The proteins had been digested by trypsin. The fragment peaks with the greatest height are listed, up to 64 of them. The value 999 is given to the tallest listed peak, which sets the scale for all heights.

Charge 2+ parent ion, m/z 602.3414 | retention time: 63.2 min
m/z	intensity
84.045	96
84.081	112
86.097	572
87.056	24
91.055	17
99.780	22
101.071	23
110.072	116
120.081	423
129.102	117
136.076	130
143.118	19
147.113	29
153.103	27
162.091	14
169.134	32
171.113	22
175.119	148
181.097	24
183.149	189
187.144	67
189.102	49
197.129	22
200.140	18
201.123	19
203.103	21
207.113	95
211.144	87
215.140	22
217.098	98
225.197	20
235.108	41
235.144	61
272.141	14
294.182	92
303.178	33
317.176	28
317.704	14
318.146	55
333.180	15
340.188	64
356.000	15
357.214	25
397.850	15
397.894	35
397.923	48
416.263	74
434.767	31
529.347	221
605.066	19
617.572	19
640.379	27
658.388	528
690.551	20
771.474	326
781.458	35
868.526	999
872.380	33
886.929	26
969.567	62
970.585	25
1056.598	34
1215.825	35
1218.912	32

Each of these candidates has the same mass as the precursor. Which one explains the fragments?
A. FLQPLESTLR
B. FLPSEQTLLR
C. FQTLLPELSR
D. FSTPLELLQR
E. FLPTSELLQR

Option D. Matched b and y ions by option: 2 for A, 2 for B, 2 for C, 11 for D and 6 for E.

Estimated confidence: near certain, 99%
Peak labels: 84.045 = imm. E-H2O; 86.097 = imm. L/I; 101.071 = imm. Q; 120.081 = imm. F; 175.119 = y1; 183.149 = internal PL-CO; 207.113 = a2; 211.144 = internal PL; 217.098 = b2-H2O; 235.108 = b2; 303.178 = y2; 318.146 = b3-H2O; 340.188 = internal PLE; 416.263 = y3; 434.767 = y7^2; 529.347 = y4; 640.379 = y5-H2O; 658.388 = y5; 771.474 = y6; 868.526 = y7; 969.567 = y8; 1056.598 = y9